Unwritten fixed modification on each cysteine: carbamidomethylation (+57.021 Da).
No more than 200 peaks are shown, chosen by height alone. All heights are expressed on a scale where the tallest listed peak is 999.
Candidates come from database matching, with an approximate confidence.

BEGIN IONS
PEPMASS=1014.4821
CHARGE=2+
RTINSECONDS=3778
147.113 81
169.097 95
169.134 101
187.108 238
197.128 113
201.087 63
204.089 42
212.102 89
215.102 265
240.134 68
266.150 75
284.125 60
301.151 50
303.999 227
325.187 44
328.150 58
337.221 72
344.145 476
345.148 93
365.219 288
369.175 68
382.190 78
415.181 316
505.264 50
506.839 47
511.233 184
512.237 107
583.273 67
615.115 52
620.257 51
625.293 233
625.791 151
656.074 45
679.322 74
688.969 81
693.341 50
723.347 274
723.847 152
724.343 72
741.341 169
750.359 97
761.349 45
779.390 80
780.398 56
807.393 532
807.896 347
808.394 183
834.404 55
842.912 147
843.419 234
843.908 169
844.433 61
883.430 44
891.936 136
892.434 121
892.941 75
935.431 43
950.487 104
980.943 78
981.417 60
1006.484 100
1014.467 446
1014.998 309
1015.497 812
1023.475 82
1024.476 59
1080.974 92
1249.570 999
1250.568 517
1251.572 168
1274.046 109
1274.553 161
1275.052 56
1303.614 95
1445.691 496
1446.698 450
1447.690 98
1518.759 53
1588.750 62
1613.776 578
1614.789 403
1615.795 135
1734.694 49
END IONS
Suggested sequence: DVEAPAPVPESWASSSSSPK
ID confidence: 99%
Formula: C88H134N22O33; Bonds covered: 10 of 19; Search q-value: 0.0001; Protein: Junctional sarcoplasmic reticulum protein 1 (JSRP1, Q2YDF7); Species: Bos taurus; Stretches of unproven order: D1-V2, P5-A6, P7-V8, P9-E10, S11-W12, S16-P19
Peak labels:
m/z 147.113: y(1)
m/z 169.097: internal-AP
m/z 169.134: internal-PV-CO
m/z 187.108: a(2)
m/z 197.128: internal-PV
m/z 201.087: internal-EA
m/z 215.102: b(2)
m/z 240.134: internal-APA
m/z 266.150: internal-PAP
m/z 344.145: b(3)
m/z 345.148: b(3) M+1
m/z 365.219: internal-PAPV
m/z 369.175: internal-EAPA
m/z 415.181: b(4)
m/z 505.264: y(5)
m/z 583.273: b(6)
m/z 625.293: y(12)^2
m/z 625.791: y(12)^2 M+1
m/z 679.322: y(7)
m/z 723.347: y(14)^2
m/z 723.847: y(14)^2 M+1
m/z 724.343: y(14)^2 M+2
m/z 750.359: y(8)
m/z 779.390: b(8)
m/z 780.398: b(8) M+1
m/z 807.393: y(16)^2
m/z 807.896: y(16)^2 M+1
m/z 808.394: y(16)^2 M+2
m/z 834.404: y(17)-NH3^2
m/z 842.912: y(17)^2
m/z 843.419: y(17)^2 M+1
m/z 1023.475: y(10)
m/z 1024.476: y(10) M+1
m/z 1249.570: y(12)
m/z 1250.568: y(12) M+1
m/z 1251.572: y(12) M+2
m/z 1445.691: y(14)
m/z 1446.698: y(14) M+1
m/z 1447.690: y(14) M+2
m/z 1613.776: y(16)
m/z 1614.789: y(16) M+1
m/z 1615.795: y(16) M+2

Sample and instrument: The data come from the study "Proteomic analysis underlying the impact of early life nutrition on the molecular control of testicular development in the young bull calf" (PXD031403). The sample is from Bos taurus. Recorded for this sample: material: testes parenchyma. Protein cleavage by trypsin. Mass spectrometer: Q Exactive. Fragmentation method: HCD.